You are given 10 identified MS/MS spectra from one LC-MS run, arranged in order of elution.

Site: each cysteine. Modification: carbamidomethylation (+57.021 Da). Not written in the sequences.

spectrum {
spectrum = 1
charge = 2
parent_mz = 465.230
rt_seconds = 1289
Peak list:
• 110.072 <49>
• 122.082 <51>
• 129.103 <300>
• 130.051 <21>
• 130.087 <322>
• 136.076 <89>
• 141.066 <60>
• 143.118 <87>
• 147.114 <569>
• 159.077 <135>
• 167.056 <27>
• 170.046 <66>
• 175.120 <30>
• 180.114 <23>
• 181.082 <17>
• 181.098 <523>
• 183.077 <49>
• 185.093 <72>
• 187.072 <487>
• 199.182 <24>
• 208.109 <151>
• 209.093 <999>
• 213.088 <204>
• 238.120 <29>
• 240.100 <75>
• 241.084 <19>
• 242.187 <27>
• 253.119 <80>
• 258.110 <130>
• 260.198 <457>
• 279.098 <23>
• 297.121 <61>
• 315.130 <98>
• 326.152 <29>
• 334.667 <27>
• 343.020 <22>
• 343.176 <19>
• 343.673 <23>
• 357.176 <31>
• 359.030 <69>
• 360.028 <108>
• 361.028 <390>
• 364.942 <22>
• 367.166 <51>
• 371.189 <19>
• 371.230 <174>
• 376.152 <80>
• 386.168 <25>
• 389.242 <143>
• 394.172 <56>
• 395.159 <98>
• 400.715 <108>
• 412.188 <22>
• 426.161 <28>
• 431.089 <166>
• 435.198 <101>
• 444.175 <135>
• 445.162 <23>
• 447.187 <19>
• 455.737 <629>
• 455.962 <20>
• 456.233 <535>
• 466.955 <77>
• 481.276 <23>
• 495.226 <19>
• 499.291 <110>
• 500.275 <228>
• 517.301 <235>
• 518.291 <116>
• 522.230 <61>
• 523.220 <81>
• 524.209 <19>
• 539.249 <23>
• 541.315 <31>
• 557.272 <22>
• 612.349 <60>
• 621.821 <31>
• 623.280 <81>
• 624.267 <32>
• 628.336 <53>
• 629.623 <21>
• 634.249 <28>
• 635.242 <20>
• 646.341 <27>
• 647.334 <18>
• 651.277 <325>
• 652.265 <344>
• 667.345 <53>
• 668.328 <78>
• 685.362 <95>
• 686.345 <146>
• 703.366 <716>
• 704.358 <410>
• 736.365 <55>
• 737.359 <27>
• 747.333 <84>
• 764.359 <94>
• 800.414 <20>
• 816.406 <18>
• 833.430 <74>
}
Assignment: QPGEQEIK as its M+1 isotope - 0.90
Peaks accounted for: b2-NH3 at 209.093; y6 at 703.366; precursor-H2O++ at 455.737; y1 at 147.114; precursor-NH3++ at 456.233; int(GE) at 187.072; y2 at 260.198; b6-NH3 at 652.265; b6-H2O at 651.277; y1-NH3 at 130.087; y1-H2O at 129.103; y4 at 517.301; y4-NH3 at 500.275; y3-H2O at 371.230; b2-H2O at 208.109; y6-NH3 at 686.345; y3 at 389.242; int(GE-CO) at 159.077; int(GEQE) at 444.175; int(EQ) at 258.110; y4-H2O at 499.291; y7++ at 400.715; b4-NH3 at 395.159; int(GEQ) at 315.130; y6-H2O at 685.362; b7-H2O at 764.359; b5-NH3 at 523.220; int(EQ-H2O) at 240.100; int(GEQ-H2O) at 297.121; b5-H2O at 522.230; b4-H2O at 394.172; y5-H2O at 628.336; y5 at 646.341; y2-H2O at 242.187; y6-NH3++ at 343.673; b4 at 412.188; y7 at 800.414

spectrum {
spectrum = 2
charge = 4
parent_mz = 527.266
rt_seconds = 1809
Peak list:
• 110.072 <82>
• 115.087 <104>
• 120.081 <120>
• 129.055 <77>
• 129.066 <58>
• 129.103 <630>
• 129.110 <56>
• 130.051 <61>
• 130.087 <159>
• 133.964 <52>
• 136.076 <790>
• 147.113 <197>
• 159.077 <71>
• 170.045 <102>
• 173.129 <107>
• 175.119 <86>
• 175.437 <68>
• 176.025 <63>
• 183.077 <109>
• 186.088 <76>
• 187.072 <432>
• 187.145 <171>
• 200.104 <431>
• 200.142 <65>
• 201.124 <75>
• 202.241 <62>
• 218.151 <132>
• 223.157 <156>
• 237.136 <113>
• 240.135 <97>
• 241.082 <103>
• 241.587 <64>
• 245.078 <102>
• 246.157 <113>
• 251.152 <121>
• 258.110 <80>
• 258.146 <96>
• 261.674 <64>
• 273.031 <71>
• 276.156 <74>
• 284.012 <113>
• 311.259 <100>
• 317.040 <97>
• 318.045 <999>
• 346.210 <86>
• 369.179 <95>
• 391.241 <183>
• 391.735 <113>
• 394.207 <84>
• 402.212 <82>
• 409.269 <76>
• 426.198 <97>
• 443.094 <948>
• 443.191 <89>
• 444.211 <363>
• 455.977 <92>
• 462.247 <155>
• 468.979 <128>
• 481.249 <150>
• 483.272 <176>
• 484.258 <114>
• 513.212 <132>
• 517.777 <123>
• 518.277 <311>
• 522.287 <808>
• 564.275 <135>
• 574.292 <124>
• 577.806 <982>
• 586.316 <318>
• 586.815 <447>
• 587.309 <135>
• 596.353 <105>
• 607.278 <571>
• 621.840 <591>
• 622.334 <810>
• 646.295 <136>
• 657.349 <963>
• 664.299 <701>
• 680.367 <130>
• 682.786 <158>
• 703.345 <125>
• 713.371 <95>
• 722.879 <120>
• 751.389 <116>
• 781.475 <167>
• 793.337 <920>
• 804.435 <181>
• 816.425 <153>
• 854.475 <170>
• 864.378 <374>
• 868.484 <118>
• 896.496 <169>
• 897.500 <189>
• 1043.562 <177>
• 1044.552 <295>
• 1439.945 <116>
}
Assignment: KEEGYGEAAQFDGLKHQAK - 0.99
Peaks accounted for: y10-NH3++ at 577.806; y12++ at 657.349; b7 at 793.337; y9++ at 522.287; immonium Y at 136.076; b6 at 664.299; y1-H2O at 129.103; y11++ at 621.840; b5 at 607.278; y10++ 13C at 586.815; int(EG) at 187.072; int(AQ) at 200.104; b8 at 864.378; b4 at 444.211; y10++ at 586.316; y1 at 147.113; y8 13C at 897.500; y7++ at 391.241; y9 at 1043.562; y4 at 483.272; y8 at 896.496; y7 at 781.475; y1-NH3 at 130.087; b13-H2O++ at 682.786; b6-H2O at 646.295; y2 at 218.151; immonium F at 120.081; b4-H2O at 426.198; b2-H2O at 240.135; b2 at 258.146; y13-NH3++ at 713.371; b3-H2O at 369.179; y3 at 346.210; immonium H at 110.072; int(GEA) at 258.110; y2-NH3 at 201.124; int(EG-CO) at 159.077; y2-H2O at 200.142

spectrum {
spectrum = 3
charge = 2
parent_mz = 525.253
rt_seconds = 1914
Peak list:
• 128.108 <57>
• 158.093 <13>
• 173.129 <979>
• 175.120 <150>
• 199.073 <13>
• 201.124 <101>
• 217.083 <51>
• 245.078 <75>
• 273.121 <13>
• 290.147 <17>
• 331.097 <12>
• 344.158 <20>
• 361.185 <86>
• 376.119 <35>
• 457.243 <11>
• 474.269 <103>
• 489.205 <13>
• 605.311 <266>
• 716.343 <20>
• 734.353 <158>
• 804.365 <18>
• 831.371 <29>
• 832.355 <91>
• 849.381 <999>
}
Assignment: SIN[Deamidated]EMLADR - 0.99
Peaks accounted for: y7 at 849.381; a2 at 173.129; y5 at 605.311; y6 at 734.353; y1 at 175.120; y4 at 474.269; b2 at 201.124; y7-NH3 at 832.355; y3 at 361.185; int(N[Deamidated]E) at 245.078; int(N[Deamidated]E-CO) at 217.083; int(N[Deamidated]EM) at 376.119; y7-H2O at 831.371; y6-H2O at 716.343; y3-NH3 at 344.158; y2 at 290.147; y1-NH3 at 158.093; y2-NH3 at 273.121; int(IN[Deamidated]EM) at 489.205; y4-NH3 at 457.243

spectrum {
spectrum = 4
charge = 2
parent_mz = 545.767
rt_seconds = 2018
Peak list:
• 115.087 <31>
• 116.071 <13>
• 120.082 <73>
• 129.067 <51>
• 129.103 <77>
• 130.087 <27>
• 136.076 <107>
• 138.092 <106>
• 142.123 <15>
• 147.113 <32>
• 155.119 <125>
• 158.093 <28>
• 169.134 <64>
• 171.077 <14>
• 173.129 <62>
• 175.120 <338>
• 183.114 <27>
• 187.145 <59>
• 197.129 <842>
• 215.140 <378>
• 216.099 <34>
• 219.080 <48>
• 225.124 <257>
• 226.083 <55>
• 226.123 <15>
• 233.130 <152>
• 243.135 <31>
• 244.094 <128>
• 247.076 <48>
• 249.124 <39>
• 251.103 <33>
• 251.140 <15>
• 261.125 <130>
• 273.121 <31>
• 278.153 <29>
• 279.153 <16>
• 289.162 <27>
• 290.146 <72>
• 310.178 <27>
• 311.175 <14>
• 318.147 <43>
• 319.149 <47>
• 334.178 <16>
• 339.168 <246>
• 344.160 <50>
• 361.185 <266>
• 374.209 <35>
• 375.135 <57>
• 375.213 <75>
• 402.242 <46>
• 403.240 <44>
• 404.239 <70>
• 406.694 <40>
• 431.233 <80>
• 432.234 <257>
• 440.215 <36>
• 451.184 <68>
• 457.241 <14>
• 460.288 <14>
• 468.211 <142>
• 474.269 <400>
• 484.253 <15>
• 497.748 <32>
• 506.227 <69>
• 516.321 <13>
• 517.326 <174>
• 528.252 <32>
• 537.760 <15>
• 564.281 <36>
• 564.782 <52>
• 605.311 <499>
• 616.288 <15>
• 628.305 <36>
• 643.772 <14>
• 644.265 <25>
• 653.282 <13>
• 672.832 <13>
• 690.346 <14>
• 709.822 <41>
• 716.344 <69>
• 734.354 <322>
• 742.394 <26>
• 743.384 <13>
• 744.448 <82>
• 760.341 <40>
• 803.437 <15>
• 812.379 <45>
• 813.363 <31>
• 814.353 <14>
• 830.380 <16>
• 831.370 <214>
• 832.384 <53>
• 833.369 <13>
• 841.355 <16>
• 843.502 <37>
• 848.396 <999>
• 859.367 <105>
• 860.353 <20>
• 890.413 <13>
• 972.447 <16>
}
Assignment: [Acetyl]-SINEMLADR - 0.99
Peaks accounted for: y7 at 848.396; y5 at 605.311; y4 at 474.269; a2 at 215.140; y1 at 175.120; y6 at 734.354; y3 at 361.185; b2-H2O at 225.124; b3-H2O at 339.168; y7-NH3 at 831.370; b4-H2O at 468.211; int(NE) at 244.094; y2 at 290.146; y6-H2O at 716.344; int(NEM) at 375.135; int(NE-H2O) at 226.083; y3-NH3 at 344.160; int(NE-CO) at 216.099; y2-NH3 at 273.121; b2 at 243.135; y1-NH3 at 158.093; y7-H2O at 830.380; y4-NH3 at 457.241

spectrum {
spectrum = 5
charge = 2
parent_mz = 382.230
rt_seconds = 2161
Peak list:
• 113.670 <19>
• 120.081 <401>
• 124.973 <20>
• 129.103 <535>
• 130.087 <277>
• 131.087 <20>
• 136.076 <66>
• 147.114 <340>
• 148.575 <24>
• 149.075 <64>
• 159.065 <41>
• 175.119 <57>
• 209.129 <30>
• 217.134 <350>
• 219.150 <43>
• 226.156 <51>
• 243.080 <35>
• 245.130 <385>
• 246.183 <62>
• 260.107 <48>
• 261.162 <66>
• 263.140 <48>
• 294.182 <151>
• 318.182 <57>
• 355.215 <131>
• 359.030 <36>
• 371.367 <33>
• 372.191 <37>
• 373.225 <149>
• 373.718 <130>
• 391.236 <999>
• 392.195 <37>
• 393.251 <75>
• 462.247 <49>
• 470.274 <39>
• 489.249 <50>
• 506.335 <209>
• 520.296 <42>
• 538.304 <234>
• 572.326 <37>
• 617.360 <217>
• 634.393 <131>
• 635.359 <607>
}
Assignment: KPFPFK - 0.99
Peaks accounted for: y3 at 391.236; y5 at 635.359; y1-H2O at 129.103; immonium F at 120.081; int(PF) at 245.130; int(PF-CO) at 217.134; y1 at 147.114; y1-NH3 at 130.087; y4 at 538.304; y2 at 294.182; b3 at 373.225; b3-H2O at 355.215; precursor-NH3++ at 373.718; y5++ at 318.182; b2 at 226.156; int(PFPF) at 489.249; y4-H2O at 520.296; b4 at 470.274; b2-NH3 at 209.129

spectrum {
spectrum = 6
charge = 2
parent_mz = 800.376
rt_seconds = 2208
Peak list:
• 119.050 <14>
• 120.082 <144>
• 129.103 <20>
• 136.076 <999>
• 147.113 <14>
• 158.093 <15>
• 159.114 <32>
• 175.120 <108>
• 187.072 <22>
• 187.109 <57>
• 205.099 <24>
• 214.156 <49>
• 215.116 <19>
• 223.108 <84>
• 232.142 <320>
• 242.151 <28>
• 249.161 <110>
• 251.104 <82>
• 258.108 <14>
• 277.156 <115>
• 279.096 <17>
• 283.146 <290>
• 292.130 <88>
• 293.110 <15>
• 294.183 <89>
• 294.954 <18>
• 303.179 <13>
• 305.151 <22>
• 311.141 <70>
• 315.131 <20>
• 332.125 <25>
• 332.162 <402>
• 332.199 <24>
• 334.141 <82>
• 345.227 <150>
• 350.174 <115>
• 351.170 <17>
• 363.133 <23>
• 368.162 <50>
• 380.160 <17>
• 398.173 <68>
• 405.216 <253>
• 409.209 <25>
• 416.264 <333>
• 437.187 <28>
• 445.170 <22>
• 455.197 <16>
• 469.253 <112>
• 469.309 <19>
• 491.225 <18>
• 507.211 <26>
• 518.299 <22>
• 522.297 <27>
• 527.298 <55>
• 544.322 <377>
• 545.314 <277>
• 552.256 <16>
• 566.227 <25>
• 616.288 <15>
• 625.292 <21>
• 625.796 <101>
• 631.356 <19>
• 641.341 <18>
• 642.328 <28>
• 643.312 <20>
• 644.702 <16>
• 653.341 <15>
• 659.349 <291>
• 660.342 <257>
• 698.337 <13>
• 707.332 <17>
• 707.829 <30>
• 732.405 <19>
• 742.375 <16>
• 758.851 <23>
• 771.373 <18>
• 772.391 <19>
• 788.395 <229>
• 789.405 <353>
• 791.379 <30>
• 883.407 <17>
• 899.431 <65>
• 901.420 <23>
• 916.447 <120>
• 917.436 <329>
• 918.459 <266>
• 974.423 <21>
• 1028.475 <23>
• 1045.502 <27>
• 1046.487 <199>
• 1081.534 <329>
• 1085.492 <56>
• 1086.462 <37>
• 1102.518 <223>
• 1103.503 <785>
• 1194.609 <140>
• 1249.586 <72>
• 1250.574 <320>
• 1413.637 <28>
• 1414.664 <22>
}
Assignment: VSYFGEQ[Deamidated]EDQALGR - 0.99
Peaks accounted for: immonium Y at 136.076; y10 at 1103.503; b3-H2O at 332.162; y5 at 544.322; y4 at 416.264; y8 at 917.436; y2 at 232.142; y11 at 1250.574; y6 at 659.349; int(YF-CO) at 283.146; y7 at 788.395; y9 at 1046.487; y3 at 345.227; immonium F at 120.082; b3 at 350.174; y1 at 175.120; y11++ at 625.796; int(SY-CO) at 223.108; int(SY) at 251.104; int(FGE) at 334.141; int(YF) at 311.141; int(SYF) at 398.173; y8-H2O at 899.431; b2 at 187.109; y10-H2O at 1085.492; y5-NH3 at 527.298; int(YFG) at 368.162; a2 at 159.114; y6-NH3 at 642.328; int(ALG) at 242.151; y12 at 1413.637; int(FG) at 205.099; y9-H2O at 1028.475; int(GE) at 187.072; int(DQA) at 315.131; y2-NH3 at 215.116; y6-H2O at 641.341; y7-NH3 at 771.373; y10++ at 552.256; int(SYFG) at 455.197; y1-NH3 at 158.093

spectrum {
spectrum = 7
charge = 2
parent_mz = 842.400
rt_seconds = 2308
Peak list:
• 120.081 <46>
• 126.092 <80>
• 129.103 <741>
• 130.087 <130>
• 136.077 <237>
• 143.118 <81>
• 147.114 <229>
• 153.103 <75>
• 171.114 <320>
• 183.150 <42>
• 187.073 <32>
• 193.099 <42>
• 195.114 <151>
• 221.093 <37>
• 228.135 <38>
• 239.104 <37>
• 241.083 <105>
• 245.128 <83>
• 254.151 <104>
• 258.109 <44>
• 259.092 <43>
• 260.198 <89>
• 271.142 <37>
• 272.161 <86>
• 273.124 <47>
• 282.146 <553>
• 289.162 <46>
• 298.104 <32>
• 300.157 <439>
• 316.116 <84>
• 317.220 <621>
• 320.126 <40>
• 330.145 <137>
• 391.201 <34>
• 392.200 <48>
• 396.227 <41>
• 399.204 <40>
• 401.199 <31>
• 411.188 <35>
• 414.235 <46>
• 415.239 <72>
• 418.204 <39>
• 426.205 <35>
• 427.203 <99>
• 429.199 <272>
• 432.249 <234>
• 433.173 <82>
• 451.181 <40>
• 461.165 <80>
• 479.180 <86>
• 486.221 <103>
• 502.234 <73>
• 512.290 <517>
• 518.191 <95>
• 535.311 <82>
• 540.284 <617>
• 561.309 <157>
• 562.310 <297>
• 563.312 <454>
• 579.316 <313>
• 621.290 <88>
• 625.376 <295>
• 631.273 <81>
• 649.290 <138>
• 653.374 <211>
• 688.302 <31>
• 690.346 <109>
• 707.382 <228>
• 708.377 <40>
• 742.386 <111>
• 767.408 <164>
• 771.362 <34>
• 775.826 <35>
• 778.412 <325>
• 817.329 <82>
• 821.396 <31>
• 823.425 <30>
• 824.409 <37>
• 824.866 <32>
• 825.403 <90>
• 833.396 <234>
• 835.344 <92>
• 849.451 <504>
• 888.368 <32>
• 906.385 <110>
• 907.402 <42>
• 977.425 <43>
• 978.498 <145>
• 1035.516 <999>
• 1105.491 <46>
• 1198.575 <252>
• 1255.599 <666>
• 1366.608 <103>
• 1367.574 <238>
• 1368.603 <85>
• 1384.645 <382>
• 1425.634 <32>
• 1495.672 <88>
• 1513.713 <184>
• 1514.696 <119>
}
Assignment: [Acetyl]-KEEGYGEAAQFDGLK - 0.99
Peaks accounted for: y10 at 1035.516; y1-H2O at 129.103; y12 at 1255.599; y3 at 317.220; b2-H2O at 282.146; y8 at 849.451; b2 at 300.157; y13 at 1384.645; y7 at 778.412; b1 at 171.114; y5 at 579.316; b3 at 429.199; y11 at 1198.575; b12 at 1367.574; immonium Y at 136.077; y4 at 432.249; precursor-H2O++ at 833.396; y1 at 147.114; y6 at 707.382; y5-H2O at 561.309; y9 at 978.498; b5 at 649.290; y1-NH3 at 130.087; b8 at 906.385; y6-NH3 at 690.346; int(EE-H2O) at 241.083; b4 at 486.221; b7 at 835.344; y2 at 260.198; y14-H2O at 1495.672; a5 at 621.290; a2 at 272.161; int(EEGY) at 479.180; int(EEG) at 316.116; a1 at 143.118; b5-H2O at 631.273; b10 at 1105.491; immonium F at 120.081; y4-H2O at 414.235; int(GEA) at 258.109; int(EE) at 259.092; b9 at 977.425; int(GY-CO) at 193.099; int(FDG) at 320.126; int(AAQ) at 271.142; int(GY) at 221.093; b3-H2O at 411.188; b8-H2O at 888.368; int(EEG-H2O) at 298.104; int(EG) at 187.073; b6-H2O at 688.302

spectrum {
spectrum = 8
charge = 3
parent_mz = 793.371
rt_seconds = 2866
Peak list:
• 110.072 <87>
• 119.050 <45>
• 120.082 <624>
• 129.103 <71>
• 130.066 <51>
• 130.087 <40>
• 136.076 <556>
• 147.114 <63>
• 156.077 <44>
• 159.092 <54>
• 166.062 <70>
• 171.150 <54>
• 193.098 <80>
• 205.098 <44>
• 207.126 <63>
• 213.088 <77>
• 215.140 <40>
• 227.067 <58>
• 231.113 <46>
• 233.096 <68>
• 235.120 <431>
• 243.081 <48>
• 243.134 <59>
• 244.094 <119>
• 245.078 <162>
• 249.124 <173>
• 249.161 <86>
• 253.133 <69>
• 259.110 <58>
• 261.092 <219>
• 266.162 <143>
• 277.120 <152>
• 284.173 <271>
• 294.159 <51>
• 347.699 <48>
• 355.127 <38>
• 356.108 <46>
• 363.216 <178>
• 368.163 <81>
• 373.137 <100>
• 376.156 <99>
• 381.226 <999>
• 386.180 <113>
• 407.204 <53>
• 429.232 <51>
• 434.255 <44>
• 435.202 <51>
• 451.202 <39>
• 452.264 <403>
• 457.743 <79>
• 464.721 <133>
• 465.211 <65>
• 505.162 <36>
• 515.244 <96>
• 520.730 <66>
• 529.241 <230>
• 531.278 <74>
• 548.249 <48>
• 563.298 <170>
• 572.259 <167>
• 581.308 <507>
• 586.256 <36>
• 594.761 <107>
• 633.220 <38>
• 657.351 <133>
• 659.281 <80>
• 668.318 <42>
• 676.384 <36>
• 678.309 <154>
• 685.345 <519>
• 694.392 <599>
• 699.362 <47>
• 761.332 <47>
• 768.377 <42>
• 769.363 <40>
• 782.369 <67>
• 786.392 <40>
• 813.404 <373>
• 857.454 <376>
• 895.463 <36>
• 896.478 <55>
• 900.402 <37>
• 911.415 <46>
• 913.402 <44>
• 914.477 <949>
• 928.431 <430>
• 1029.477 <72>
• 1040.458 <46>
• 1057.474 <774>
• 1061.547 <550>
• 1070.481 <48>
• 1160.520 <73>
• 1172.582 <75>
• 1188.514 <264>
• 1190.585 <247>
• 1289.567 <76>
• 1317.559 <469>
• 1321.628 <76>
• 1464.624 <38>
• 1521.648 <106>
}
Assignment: NDRWIQDEMEFGYIEAPHK - 0.99
Peaks accounted for: y3 at 381.226; y8 at 914.477; b8 at 1057.474; immonium F at 120.082; y6 at 694.392; immonium Y at 136.076; y9 at 1061.547; b5 at 685.345; y5 at 581.308; b10 at 1317.559; int(PH) at 235.120; b7 at 928.431; y4 at 452.264; y7 at 857.454; b6 at 813.404; y2 at 284.173; b9 at 1188.514; y10 at 1190.585; b8++ at 529.241; int(EM) at 261.092; y3-H2O at 363.216; int(EF-CO) at 249.124; y5-H2O at 563.298; b4 at 572.259; int(DE) at 245.078; int(EF) at 277.120; y2-H2O at 266.162; b7++ at 464.721; a5 at 657.351; int(QD) at 244.094; b3 at 386.180; b9++ at 594.761; b12 at 1521.648; int(QDE) at 373.137; immonium H at 110.072; int(FGY) at 368.163; b10++ at 659.281; y8++ at 457.743; y11 at 1321.628; a10 at 1289.567; y10-H2O at 1172.582; y9++ at 531.278; a9 at 1160.520; a8 at 1029.477; y1-H2O at 129.103; int(EM-CO) at 233.096; b8-NH3++ at 520.730; int(PH-CO) at 207.126; y1 at 147.114; int(IE) at 243.134; int(DE-H2O) at 227.067; int(EF-H2O) at 259.110; immonium W at 159.092; b6++ at 407.204; int(EAPH) at 435.202; y7++ at 429.232; y6++ at 347.699; int(EM-H2O) at 243.081; b12++ at 761.332; b8-NH3 at 1040.458; int(FG) at 205.098; y4-H2O at 434.255; b5-NH3 at 668.318; int(IE-CO) at 215.140; y1-NH3 at 130.087; b11 at 1464.624; int(QDE-H2O) at 355.127; int(DEME) at 505.162; y6-H2O at 676.384

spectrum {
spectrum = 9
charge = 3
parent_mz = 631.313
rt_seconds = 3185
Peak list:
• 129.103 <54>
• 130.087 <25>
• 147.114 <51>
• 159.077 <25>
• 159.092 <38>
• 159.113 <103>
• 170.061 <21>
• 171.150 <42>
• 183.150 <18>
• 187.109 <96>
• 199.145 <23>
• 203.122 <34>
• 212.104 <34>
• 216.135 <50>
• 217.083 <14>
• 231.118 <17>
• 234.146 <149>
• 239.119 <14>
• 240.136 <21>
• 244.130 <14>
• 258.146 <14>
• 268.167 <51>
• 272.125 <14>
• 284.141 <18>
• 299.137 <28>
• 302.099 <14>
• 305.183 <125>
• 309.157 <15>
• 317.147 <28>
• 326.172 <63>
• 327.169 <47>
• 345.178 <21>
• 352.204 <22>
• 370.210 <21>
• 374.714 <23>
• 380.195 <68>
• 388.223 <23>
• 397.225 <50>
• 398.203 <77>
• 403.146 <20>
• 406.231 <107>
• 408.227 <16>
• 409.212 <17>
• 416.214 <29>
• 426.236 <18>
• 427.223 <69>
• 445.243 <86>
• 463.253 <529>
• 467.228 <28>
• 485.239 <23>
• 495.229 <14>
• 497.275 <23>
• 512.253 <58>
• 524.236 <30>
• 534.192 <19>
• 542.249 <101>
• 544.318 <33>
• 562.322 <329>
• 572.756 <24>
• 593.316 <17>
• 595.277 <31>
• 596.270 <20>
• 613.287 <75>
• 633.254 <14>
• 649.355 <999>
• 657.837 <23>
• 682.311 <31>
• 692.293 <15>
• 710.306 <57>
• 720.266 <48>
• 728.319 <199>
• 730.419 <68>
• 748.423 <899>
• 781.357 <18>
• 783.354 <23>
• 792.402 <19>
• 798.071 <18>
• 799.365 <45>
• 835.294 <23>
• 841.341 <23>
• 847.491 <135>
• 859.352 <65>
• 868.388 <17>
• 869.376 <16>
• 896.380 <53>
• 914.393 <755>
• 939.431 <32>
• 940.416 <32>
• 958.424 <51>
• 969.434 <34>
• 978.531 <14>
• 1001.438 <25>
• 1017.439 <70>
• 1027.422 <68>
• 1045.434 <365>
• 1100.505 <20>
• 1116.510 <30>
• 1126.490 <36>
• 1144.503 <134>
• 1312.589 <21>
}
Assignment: WPLDTDADMVVSVGTASK - 0.98
Peaks accounted for: y7 at 649.355; y8 at 748.423; b8 at 914.393; y5 at 463.253; b9 at 1045.434; y6 at 562.322; y2 at 234.146; y9 at 847.491; b10 at 1144.503; y3 at 305.183; y4 at 406.231; int(VS-CO) at 159.113; int(PLDTD) at 542.249; int(VS) at 187.109; y5-H2O at 445.243; int(PLDTDA) at 613.287; a9 at 1017.439; int(PLDT) at 427.223; b9-H2O at 1027.422; y8-H2O at 730.419; int(PLD) at 326.172; b4 at 512.253; y1-H2O at 129.103; b8-H2O at 896.380; y1 at 147.114; b3 at 397.225; y2-H2O at 216.135; b7 at 799.365; int(VV-CO) at 171.150; immonium W at 159.092; b10-H2O at 1126.490; int(MV-CO) at 203.122; a10 at 1116.510; int(GTAS) at 317.147; y1-NH3 at 130.087; int(GT) at 159.077; y4-H2O at 388.223; int(VV) at 199.145; y8++ at 374.714; int(SVGT) at 345.178; b12-H2O at 1312.589; int(VGT-H2O) at 240.136; int(DTDA) at 403.146; b2 at 284.141; b7-H2O at 781.357; int(MV) at 231.118; int(SVG) at 244.130; int(DAD) at 302.099; y10 at 978.531; int(DT) at 217.083; int(VGT) at 258.146

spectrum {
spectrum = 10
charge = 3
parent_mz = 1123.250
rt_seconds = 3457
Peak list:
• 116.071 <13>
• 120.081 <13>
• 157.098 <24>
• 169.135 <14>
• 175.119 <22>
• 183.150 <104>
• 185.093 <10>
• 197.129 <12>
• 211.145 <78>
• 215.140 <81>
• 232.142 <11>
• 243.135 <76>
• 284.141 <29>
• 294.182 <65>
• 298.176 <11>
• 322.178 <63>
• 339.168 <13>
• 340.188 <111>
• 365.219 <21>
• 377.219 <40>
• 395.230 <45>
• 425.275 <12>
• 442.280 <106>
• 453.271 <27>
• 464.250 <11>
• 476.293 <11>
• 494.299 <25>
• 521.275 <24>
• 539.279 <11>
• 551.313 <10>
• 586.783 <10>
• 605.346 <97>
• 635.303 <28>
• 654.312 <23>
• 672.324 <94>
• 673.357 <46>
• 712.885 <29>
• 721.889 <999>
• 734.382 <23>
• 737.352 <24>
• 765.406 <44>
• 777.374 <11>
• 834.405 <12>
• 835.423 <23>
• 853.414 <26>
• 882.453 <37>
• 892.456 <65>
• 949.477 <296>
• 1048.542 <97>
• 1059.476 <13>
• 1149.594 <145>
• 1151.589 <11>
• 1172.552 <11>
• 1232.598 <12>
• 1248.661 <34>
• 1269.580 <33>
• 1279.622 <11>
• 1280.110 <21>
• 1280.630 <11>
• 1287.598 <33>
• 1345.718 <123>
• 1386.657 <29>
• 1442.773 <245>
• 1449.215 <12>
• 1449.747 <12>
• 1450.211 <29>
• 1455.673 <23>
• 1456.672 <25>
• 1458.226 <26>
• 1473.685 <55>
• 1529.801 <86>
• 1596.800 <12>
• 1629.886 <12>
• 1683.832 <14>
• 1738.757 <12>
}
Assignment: EIPLPGPSSLDSFGNLDVSPPVTVGGTEYPLGR - 0.99
Peaks accounted for: y14++ at 721.889; y9 at 949.477; y14 at 1442.773; y11 at 1149.594; y13 at 1345.718; b3 at 340.188; y4 at 442.280; int(IP-CO) at 183.150; y5 at 605.346; y10 at 1048.542; y15 at 1529.801; a2 at 215.140; int(IP) at 211.145; b2 at 243.135; int(PPV) at 294.182; y8 at 892.456; b3-H2O at 322.178; y13++ at 673.357; int(PPVT) at 395.230; y15++ at 765.406; y12 at 1248.661; y14-H2O++ at 712.885; b4 at 453.271; y29++ at 1458.226; int(PPVTV) at 494.299; int(VG) at 157.098; y6 at 734.382; y1 at 175.119; int(PLPG) at 365.219; int(PV-CO) at 169.135; immonium F at 120.081; int(PGPS) at 339.168; int(PV) at 197.129; y29-H2O++ at 1449.215; a4 at 425.275; y25-NH3++ at 1280.630; int(PVT) at 298.176; y2 at 232.142; int(PS) at 185.093

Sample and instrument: In terms of species, the sample is from Homo sapiens. The protease used was trypsin. The spectra were recorded with HCD fragmentation.